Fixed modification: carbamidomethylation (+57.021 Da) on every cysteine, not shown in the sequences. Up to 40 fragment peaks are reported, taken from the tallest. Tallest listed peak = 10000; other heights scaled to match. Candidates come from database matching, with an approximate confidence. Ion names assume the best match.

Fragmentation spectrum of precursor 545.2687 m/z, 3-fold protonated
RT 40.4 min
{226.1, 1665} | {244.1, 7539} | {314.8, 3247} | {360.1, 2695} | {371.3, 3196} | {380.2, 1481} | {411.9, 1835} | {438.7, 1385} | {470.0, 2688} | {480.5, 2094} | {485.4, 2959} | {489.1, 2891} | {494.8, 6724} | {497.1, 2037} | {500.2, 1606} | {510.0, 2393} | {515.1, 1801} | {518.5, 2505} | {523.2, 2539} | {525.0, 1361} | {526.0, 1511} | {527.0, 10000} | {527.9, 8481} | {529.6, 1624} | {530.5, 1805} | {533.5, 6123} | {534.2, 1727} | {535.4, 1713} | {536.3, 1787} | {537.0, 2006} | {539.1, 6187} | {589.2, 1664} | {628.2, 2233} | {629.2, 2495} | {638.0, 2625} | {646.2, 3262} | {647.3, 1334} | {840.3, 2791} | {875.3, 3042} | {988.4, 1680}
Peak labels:
y3 +GQR	360.1
y5 +TQ	589.2
y6 +G	646.2
y7^2 +I	380.2
b7	875.3
b8 +I	988.4
b8^2	494.8
b9^2 +G	523.2
b11^2 +TQ	638.0
y6-18	628.2
parent-18^3	539.1
y6+i	647.3
Possible identities: {"MLRETDEIGTQGQR": "90%"}
Formula: C65H112N22O25S; Intensity explained: 30%; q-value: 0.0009; Measured neutral mass: 1632.784 Da

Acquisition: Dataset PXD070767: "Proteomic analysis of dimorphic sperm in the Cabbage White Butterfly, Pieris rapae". Source species: Pieris rapae rapae. Conditions of this sample: health: wild-caught adult male. Enzyme used for proteolysis: trypsin. Acquired on Orbitrap Fusion Lumos with CID. The fragment scans are low resolution (about ±0.5 m/z).